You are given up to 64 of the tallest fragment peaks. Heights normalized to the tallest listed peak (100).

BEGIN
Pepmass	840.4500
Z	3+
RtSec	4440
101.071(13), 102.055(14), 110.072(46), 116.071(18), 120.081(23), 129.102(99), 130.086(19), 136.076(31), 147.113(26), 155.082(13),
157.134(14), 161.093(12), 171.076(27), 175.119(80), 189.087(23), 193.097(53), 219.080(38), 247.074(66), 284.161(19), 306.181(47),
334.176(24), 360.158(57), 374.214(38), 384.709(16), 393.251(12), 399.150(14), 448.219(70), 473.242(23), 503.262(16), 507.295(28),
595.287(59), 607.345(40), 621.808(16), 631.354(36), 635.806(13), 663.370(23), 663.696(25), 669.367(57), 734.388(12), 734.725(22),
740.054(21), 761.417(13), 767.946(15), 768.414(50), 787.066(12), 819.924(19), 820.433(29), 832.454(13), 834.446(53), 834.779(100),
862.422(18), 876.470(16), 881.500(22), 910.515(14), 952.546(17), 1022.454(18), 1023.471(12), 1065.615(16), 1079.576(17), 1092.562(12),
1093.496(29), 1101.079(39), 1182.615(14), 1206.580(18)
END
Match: STLPDADREREAILAIHKEAQR
Est. probability: 99%
Modified residues: none | Molecular formula: C106H179N35O36 | Matched intensity: 41% | Backbone bonds with an ion: 13 of 21 | Protein match: Alpha-actinin-4 (ACTN4, O43707) | Protein positions: 575-596 | Taxon: Homo sapiens | Order not fixed by the main ion series: S1-T2, L3-D7, R10-E11, A12-I13, A20-Q21
Fragment assignments: 834.779 = p-NH3³⁺; 175.119 = y1; 834.446 = p-H2O³⁺; 768.414 = y6; 110.072 = immonium H; 1101.079 = y19-NH3²⁺; 374.214 = y3; 631.354 = y5; 820.433 = b15²⁺ M+1; 171.076 = b2-H2O; 189.087 = b2; 881.500 = y7; 284.161 = b3-H2O; 819.924 = b15²⁺; 952.546 = y8; 384.709 = y6²⁺; 876.470 = b16²⁺; 503.262 = y4; 1065.615 = y9; 767.946 = y13²⁺; 910.515 = y15²⁺; 399.150 = int. PDAD; 102.055 = immonium E; 101.071 = immonium Q; 635.806 = b11²⁺; 832.454 = y14²⁺; 161.093 = a2

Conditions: Material from Homo sapiens was analysed. Recorded for this sample: material: primary fibroblasts; treatment: untreated control; extract: cytoplasmic fraction; method: LC-MS/MS data-dependent, Q Exactive, label-free. For digestion, trypsin was used. Tandem mass spectra were obtained by HCD.